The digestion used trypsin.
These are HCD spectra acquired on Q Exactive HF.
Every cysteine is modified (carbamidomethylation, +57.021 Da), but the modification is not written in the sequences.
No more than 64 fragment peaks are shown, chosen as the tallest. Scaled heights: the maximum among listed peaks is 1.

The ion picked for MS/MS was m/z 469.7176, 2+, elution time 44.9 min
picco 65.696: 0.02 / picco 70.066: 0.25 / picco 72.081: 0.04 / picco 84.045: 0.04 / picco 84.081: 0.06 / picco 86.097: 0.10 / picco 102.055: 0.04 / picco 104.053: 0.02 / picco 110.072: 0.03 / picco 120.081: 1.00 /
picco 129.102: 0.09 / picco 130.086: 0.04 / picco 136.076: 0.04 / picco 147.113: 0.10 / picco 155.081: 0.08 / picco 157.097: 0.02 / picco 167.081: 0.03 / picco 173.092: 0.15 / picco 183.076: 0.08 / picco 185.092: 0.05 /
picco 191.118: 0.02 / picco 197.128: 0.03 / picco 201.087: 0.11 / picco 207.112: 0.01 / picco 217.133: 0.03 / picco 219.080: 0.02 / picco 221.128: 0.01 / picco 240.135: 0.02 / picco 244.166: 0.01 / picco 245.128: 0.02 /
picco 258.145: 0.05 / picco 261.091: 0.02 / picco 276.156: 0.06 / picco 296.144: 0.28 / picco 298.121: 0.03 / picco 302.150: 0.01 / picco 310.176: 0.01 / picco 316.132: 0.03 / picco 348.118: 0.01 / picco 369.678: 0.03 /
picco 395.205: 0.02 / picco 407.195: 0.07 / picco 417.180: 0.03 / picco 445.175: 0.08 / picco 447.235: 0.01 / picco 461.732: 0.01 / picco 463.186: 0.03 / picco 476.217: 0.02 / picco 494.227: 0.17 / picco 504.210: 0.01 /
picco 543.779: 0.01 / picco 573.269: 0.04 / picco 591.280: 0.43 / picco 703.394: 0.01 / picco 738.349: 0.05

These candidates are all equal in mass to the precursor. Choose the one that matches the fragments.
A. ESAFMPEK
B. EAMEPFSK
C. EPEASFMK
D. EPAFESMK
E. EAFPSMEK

The answer is E, EAFPSMEK.

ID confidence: almost certain
Fragment assignments:
70.066 Imm-P
84.045 Imm-E-H2O
84.081 Imm-K-NH3
102.055 a1+
104.053 Imm-M
120.081 Imm-F
129.102 y1-H2O+
130.086 y1-NH3+
147.113 y1+
157.097 int PS-CO
167.081 int PS-H2O
173.092 a2+
183.076 b2-H2O+
185.092 int PS
201.087 b2+
217.133 int FP-CO
219.080 int SM
245.128 int FP
258.145 y2-H2O+
261.091 int ME
276.156 y2+
296.144 y5++
298.121 int PSM-H2O
316.132 int PSM
369.678 y6++
407.195 y3+
445.175 int PSME
476.217 y4-H2O+
494.227 y4+
573.269 y5-H2O+
591.280 y5+
738.349 y6+